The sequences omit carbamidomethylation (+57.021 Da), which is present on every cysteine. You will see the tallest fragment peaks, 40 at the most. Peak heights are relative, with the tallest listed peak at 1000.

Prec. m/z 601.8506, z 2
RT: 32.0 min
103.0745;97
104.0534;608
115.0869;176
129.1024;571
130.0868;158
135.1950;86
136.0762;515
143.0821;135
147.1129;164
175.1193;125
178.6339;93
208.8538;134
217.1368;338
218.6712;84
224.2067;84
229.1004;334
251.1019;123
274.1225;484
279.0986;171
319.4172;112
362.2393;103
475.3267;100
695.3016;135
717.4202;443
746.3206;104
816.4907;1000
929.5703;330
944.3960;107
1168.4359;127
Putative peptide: AAMIVNQLSKK
Confidence in the match: confident, 99%
Also possible: none in contention
Formula: C52H95N15O15S
Share of listed intensity explained: 61%
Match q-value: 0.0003
Taxon: Homo sapiens
Marked peaks: 104.0534 = imm. M | 115.0869 = a2 | 129.1024 = y1-H2O | 130.0868 = y1-NH3 | 143.0821 = b2 | 147.1129 = y1 | 274.1225 = b3 | 362.2393 = y3 | 475.3267 = y4 | 717.4202 = y6 | 816.4907 = y7 | 929.5703 = y8

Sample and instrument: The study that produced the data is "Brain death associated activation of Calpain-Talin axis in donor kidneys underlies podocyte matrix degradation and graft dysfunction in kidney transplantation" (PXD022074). The sample was obtained from Homo sapiens. Sample conditions: run type: fraction series; material: kidney cortex biopsy, pooled; fraction: gel slice 09. Protein cleavage by trypsin. What were the spectra measured on? Q Exactive HF.